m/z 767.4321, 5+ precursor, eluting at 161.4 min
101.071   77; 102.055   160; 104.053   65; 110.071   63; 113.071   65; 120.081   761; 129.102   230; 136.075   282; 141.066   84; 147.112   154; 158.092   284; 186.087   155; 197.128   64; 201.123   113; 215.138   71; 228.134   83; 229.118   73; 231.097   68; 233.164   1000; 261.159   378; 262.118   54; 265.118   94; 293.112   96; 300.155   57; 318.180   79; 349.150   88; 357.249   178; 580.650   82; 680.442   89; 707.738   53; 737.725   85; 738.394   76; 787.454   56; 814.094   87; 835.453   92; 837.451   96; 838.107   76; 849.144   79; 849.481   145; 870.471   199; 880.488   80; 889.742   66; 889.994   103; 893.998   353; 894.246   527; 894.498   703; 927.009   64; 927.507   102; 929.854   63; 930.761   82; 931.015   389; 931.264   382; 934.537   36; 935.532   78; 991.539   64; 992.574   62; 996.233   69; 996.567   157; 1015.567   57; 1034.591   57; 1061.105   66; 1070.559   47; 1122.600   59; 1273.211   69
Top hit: IFGGLDMLAEKLPNLTHLNLSGNKLKDISTLEPLK, fairly confident
PTMs: none; Chemical formula: C173H290N44O51S; Theoretical neutral mass: 3832.1172 Da; Error: +1.8 ppm; Matched intensity: 40%; Backbone bonds with an ion: 9 of 34; Order not shown by the fragments: I1-F2, G4-L8, A9-L12, P13-L18, N19-K26, D27-I28, S29-E32, P33-L34
What each peak is:
101.071   77 "n/a"; 102.055   160 "immonium E"; 104.053   65 "immonium M"; 110.071   63 "immonium H"; 113.071   65 "n/a"; 120.081   761 "immonium F"; 129.102   230 "y1-H2O"; 136.075   282 "n/a"; 141.066   84 "n/a"; 147.112   154 "y1"; 158.092   284 "n/a"; 186.087   155 "n/a"; 197.128   64 "n/a"; 201.123   113 "n/a"; 215.138   71 "n/a"; 228.134   83 "internal GGL"; 229.118   73 "n/a"; 231.097   68 "n/a"; 233.164   1000 "a2"; 261.159   378 "b2"; 262.118   54 "internal FGG"; 265.118   94 "n/a"; 293.112   96 "n/a"; 300.155   57 "n/a"; 318.180   79 "b3"; 349.150   88 "n/a"; 357.249   178 "y3"; 580.650   82 "n/a"; 680.442   89 "n/a"; 707.738   53 "n/a"; 737.725   85 "n/a"; 738.394   76 "n/a"; 787.454   56 "y7"; 814.094   87 "n/a"; 835.453   92 "n/a"; 837.451   96 "n/a"; 838.107   76 "n/a"; 849.144   79 "y23+++"; 849.481   145 "y23+++ 13C"; 870.471   199 "n/a"; 880.488   80 "n/a"; 889.742   66 "n/a"; 889.994   103 "n/a"; 893.998   353 "n/a"; 894.246   527 "n/a"; 894.498   703 "n/a"; 927.009   64 "n/a"; 927.507   102 "n/a"; 929.854   63 "n/a"; 930.761   82 "n/a"; 931.015   389 "n/a"; 931.264   382 "n/a"; 934.537   36 "n/a"; 935.532   78 "y17++"; 991.539   64 "n/a"; 992.574   62 "n/a"; 996.233   69 "y27+++"; 996.567   157 "y27+++ 13C"; 1015.567   57 "y9"; 1034.591   57 "n/a"; 1061.105   66 "n/a"; 1070.559   47 "n/a"; 1122.600   59 "n/a"; 1273.211   69 "y23++"

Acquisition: Species of origin: Homo sapiens. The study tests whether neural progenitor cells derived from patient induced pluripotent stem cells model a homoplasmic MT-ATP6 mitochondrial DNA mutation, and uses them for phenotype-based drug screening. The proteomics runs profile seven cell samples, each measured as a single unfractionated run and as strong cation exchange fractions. Protease used: trypsin. Fragmentation: HCD.